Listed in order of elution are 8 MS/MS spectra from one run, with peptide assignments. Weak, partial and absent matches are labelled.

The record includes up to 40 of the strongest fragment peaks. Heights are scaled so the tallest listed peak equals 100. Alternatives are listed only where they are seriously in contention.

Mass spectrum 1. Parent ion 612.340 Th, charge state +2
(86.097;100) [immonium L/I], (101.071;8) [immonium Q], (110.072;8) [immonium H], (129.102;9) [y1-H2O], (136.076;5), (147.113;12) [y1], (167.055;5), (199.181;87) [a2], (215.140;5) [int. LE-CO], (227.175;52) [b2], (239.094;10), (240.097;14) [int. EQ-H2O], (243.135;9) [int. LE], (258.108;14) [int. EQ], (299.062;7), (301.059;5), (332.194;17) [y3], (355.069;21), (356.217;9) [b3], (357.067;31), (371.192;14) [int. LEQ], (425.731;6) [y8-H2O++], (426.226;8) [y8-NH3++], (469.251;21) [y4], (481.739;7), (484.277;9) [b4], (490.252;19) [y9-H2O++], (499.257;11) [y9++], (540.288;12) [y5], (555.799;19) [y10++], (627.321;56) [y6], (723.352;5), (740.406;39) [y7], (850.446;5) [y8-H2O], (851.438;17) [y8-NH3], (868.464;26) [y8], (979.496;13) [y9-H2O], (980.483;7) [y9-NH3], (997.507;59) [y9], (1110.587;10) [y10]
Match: ILEQISAHGQK [near certain]
Molecular formula: C53H90N16O17
Bond coverage: 9 of 10
Taxon: Homo sapiens

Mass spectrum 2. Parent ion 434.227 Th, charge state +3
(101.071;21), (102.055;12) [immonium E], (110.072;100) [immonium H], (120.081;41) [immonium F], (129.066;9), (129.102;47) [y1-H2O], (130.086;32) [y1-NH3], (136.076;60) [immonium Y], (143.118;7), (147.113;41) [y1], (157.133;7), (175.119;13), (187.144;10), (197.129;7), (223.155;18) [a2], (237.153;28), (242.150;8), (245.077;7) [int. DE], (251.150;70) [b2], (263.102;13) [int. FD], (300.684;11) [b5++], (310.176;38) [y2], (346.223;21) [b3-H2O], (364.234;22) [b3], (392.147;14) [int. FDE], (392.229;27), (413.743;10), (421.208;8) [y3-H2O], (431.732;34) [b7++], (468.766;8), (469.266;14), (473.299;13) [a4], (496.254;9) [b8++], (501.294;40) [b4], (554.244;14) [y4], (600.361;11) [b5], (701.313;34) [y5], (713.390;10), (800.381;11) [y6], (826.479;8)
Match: HLLHVFDEYK [near certain]
Molecular formula: C62H89N15O16
Bond coverage: 8 of 9
Taxon: Homo sapiens

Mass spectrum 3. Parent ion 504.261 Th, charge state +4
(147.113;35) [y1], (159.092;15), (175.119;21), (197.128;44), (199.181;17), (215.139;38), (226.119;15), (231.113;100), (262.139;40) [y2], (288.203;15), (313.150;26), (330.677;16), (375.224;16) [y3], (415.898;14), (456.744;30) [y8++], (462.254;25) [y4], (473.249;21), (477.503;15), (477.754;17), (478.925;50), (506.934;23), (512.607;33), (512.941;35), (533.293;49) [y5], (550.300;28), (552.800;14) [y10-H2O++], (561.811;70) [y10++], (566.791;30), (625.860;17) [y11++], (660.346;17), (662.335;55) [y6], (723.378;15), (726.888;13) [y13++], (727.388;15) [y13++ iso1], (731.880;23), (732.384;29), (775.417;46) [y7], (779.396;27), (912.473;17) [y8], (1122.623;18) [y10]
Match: (+42.01)-QFLMSDKPLHLEASLDK [near certain]
Molecular formula: C90H144N22O28S
Bond coverage: 11 of 16
Taxon: Homo sapiens

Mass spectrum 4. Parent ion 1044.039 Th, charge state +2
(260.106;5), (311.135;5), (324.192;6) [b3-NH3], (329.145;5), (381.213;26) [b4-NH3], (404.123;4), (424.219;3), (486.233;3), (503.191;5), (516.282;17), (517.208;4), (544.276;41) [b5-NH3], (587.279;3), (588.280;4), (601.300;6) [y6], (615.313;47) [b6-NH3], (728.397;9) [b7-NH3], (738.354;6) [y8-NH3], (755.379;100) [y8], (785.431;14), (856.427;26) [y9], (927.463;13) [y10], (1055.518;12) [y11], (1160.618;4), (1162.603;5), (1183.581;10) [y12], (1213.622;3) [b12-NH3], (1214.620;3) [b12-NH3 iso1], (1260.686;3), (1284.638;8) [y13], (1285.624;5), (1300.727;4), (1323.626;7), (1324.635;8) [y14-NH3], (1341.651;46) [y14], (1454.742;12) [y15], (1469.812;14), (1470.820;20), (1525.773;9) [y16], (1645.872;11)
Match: QIVGYAIGTQQATPGPANSGR via the M+1 peak [very likely]
Molecular formula: C89H144N28O30
Bond coverage: 10 of 20
Taxon: Homo sapiens

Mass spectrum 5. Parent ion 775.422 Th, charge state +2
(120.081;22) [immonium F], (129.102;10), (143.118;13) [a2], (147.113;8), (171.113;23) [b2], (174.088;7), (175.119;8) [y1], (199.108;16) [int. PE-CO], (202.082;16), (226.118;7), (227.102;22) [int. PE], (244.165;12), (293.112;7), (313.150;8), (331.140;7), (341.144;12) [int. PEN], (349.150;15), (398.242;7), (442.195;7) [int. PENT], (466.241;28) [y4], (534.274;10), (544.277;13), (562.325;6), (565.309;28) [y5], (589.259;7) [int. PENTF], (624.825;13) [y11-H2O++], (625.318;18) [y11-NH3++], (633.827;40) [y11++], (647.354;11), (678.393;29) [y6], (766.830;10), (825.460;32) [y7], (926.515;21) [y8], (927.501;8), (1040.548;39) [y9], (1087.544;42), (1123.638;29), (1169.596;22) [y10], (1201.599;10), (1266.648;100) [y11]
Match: GLLPENTFIVGYAR [near certain]
Molecular formula: C72H112N18O20
Bond coverage: 10 of 13
Taxon: Homo sapiens

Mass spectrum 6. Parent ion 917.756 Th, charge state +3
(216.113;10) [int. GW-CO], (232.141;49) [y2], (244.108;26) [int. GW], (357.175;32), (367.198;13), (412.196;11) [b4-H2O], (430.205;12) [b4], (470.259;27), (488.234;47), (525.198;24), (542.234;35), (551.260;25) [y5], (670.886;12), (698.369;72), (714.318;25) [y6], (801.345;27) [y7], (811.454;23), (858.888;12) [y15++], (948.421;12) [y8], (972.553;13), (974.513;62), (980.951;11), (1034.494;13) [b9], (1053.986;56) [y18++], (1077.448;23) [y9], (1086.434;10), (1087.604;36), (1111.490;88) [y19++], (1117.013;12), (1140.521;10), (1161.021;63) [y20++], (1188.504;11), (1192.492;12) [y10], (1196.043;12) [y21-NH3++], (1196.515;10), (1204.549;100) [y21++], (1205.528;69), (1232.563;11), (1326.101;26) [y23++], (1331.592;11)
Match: VGWSVDFSRPQLGEDEFSYGFDGR via the M+1 peak [very likely]
Molecular formula: C124H172N32O40
Bond coverage: 13 of 23
Taxon: Homo sapiens

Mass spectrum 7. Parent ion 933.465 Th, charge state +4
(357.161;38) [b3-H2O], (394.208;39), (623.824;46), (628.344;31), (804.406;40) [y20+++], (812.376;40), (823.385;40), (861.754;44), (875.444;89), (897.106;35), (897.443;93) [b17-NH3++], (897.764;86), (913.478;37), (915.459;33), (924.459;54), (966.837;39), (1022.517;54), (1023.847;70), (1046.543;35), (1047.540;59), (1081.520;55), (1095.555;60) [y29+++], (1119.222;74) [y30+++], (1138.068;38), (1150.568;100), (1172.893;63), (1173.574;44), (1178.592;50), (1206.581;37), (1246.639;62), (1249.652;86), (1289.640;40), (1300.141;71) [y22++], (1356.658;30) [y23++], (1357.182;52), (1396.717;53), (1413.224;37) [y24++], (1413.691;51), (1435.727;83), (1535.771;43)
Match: LTC(+57.02)ADTTAALLTSHLLQSEIGDYDETLDREHLK via the M+1 peak [toss-up]

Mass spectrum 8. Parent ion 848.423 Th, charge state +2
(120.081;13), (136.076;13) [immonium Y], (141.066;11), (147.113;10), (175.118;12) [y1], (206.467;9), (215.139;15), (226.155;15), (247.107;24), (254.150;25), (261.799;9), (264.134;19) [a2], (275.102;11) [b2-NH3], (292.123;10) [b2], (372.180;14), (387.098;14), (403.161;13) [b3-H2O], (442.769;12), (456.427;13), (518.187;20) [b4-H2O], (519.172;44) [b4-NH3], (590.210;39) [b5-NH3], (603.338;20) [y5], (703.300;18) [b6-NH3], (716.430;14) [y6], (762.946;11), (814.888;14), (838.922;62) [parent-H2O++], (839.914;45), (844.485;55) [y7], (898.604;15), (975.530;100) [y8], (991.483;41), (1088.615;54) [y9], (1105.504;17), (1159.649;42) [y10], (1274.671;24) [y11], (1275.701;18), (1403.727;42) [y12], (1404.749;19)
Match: QYEDALMQLESVLR via the M+1 peak [very likely]
Molecular formula: C73H119N19O25S
Bond coverage: 9 of 13
Taxon: Homo sapiens

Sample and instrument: Sample species: Homo sapiens. The sample: run type: fraction series; strain: MHCC97H; material: cells; health: hepatocellular carcinoma; method: Q Exactive, data-dependent LC-MS/MS; fraction: fraction 9. Peptides were fragmented with HCD.